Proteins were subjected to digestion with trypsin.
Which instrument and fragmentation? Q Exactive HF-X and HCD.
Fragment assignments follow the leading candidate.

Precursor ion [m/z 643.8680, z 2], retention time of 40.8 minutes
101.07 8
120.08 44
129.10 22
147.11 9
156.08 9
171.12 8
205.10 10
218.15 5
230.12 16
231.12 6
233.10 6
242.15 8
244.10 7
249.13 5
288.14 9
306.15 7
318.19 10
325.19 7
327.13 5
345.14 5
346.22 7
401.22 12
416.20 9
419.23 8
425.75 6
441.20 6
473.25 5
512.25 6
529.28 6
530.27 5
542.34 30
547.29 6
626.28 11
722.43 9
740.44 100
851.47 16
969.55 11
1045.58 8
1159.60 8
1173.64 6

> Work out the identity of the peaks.
147.11 -> y1 +K, 218.15 -> y2 +A, 346.22 -> y3 +Q, 542.34 -> y5 +PV, 740.44 -> y7 +PT, 969.55 -> y9 +TQ, 1173.64 -> y11 +GF, 171.12 -> b2 +IG, 318.19 -> b3 +F, 419.23 -> b4 +T, 547.29 -> b5 +Q, 129.10 -> y1-H2O, 722.43 -> y7-H2O, 851.47 -> y8-NH3, 425.75 -> y8-H2O++, 401.22 -> b4-H2O, 529.28 -> b5-H2O, 530.27 -> b5-NH3, 205.10 -> int(GF), 230.12 -> int(TQ), 231.12 -> int(FT-H2O), 249.13 -> int(FT), 288.14 -> int(GFT-H2O), 306.15 -> int(GFT), 325.19 -> int(PVQ), 101.07 -> Imm-Q, 120.08 -> Imm-F

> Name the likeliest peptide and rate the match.
IGFTQPTPVQAK
Conf.: 99%
Other possibilities: none

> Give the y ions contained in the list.
y1, y2, y3, y5, y7, y9 and y11.

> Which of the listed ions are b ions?
b2, b3, b4 and b5.

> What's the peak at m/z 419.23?
m/z 419.23 is b4: the first 4 residues (IGFT), charge 1+.